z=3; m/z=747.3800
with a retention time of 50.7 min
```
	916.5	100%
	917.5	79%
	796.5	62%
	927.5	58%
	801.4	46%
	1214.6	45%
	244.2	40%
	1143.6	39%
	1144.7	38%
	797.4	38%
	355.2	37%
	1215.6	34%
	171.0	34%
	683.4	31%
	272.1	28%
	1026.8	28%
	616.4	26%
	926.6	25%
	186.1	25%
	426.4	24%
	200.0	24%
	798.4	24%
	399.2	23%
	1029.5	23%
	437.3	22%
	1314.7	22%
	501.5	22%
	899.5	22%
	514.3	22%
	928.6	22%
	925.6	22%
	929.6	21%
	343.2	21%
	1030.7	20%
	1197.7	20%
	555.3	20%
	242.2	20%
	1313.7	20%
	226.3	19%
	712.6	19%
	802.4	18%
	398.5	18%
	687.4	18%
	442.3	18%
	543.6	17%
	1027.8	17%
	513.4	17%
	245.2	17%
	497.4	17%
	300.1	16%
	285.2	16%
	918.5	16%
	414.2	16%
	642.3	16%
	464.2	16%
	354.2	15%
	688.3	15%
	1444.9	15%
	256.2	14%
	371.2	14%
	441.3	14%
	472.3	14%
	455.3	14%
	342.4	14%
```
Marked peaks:
  916.5 y8
  796.5 b8
  927.5 b9
  801.4 y7
  1214.6 y11
  244.2 y2
  1143.6 y10
  797.4 b8 isotope
  1215.6 y11 isotope
  171.0 b2
  683.4 b7
  616.4 y5
  1029.5 y9
  899.5 a9 or y8-NH3
  928.6 b9 isotope
  555.3 b6
  1313.7 y12
  226.3 y2-H2O
  802.4 y7 isotope
  687.4 y6
  442.3 b5
  300.1 b3
  354.2 y3-H2O or b4-NH3
  371.2 b4
  342.4 b7++
First choice: VAEAAIQLMVANIDNADEQPK
Reliability: 0.99
Also possible: none found
Molecular formula: C95H158N26O34S | Calculated mass: 2239.1154 Da | Explained intensity: 48% | Cleavages seen: 16 of 20 | Taxon: Ruminiclostridium cellulolyticum

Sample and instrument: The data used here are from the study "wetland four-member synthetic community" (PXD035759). Recorded for this sample: organism: Ruminiclostridium cellulolyticum + Desulfovibrio vulgaris + Methanospirillum hungatei + Methanosaeta concilii; strain: H10 + Hildenborough + JF-1 + GP6; material: cells (quad-culture cell pellet); medium: modified VM medium with 10 g/L cellulose. Cleaved with trypsin. Recorded with HCD fragmentation (instrument: LTQ Orbitrap Elite). Fragment masses are of low resolution, good to about 0.5 m/z.